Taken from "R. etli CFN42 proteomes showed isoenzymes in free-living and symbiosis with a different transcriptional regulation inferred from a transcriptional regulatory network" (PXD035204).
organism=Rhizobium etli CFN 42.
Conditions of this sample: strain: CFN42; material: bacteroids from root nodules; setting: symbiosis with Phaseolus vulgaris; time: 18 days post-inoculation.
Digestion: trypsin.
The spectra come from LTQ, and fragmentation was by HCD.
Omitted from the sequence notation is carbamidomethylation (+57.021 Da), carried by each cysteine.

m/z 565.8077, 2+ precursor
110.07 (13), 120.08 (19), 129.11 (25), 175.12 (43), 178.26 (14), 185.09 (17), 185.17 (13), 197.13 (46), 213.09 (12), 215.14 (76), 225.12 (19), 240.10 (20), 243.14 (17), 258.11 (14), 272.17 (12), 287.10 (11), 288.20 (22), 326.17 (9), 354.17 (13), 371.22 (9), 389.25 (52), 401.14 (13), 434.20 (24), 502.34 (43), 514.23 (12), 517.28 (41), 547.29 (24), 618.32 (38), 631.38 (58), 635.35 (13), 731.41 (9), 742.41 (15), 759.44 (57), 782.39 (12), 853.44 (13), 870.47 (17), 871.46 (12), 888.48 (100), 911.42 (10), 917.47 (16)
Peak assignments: y1 at 175.12; a2 at 215.14; b2-H2O at 225.12; internal-EQ-H2O at 240.10; b2 at 243.14; internal-EQ at 258.11; y2 at 288.20; b3-H2O at 354.17; y6-H2O++ at 371.22; y3 at 389.25; y4 at 502.34; y5 at 631.38; y6-NH3 at 742.41; y6 at 759.44; y7-H2O at 870.47; y7-NH3 at 871.46; y7 at 888.48
Candidate: EIEQELTLR
Certainty: near certain
Intensity explained: 59%
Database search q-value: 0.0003